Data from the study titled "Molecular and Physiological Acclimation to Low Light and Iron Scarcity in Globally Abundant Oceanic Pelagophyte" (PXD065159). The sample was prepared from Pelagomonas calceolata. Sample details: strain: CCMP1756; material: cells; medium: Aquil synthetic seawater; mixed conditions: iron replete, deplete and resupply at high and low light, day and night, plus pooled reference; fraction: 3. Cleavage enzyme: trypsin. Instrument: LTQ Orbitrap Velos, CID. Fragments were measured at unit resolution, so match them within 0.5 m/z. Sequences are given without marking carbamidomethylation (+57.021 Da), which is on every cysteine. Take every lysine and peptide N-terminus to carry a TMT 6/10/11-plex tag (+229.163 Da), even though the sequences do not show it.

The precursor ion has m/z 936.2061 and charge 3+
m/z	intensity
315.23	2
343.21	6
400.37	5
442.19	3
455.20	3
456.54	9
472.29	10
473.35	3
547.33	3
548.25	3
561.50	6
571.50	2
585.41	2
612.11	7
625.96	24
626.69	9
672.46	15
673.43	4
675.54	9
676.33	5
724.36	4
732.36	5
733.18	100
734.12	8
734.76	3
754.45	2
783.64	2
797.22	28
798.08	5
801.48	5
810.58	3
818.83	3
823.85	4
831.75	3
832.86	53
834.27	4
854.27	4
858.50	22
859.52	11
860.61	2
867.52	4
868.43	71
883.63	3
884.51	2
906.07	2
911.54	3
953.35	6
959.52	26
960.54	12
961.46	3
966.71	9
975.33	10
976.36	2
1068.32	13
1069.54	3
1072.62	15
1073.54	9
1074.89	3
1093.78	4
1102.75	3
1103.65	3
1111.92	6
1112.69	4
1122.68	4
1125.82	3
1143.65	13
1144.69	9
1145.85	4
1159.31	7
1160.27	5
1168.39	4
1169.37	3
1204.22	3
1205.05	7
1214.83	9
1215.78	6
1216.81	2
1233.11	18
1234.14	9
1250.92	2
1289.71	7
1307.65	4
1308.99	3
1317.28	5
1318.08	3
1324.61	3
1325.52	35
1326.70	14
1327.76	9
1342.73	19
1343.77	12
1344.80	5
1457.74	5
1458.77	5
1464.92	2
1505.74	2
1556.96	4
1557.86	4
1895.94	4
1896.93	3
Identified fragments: 472.29 y4 | 585.41 y5 | 672.46 y6 | 801.48 y7 | 858.50 y8 | 959.52 y9 | 1072.62 y10 | 1143.65 y11 | 1214.83 y12 | 1342.73 y13 | 1457.74 y14 | 1556.96 y15 | 1895.94 y18 | 1204.22 y21 2+ | 1233.11 y22 2+ | 343.21 b1 | 400.37 b2 | 911.54 b5 | 456.54 b5 2+ | 561.50 b7 2+ | 1250.92 b8 | 625.96 b8 2+ | 675.54 b9 2+ | 1464.92 b10 | 733.18 b10 2+ | 797.22 b11 2+ | 832.86 b12 2+ | 868.43 b13 2+ | 975.33 b15 2+ | 1068.32 b17 2+ | 1168.39 b19 2+ | 315.23 a1 | 883.63 a5 | 1093.78 a7 | 473.35 y4 isotope | 673.43 y6 isotope | 859.52 y8 isotope | 960.54 y9 isotope | 1073.54 y10 isotope | 1144.69 y11 isotope | 1215.78 y12 isotope | 1343.77 y13 isotope | 1458.77 y14 isotope | 1557.86 y15 isotope | 1896.93 y18 isotope
Likeliest peptide: LGPGKPLEVDQAALTGESLPVTR [99%]
Modifications: only the fixed ones
Elemental formula: C119[13C]8H214N30[15N]2O38
Calculated mass: 2805.6006 Da
Mass error: -1.5 ppm
Cleavages seen: 16 of 22
Precursor neutral mass: 2805.596 Da
Residues the ladder does not order: P3-K5, P6-L7, P20-R23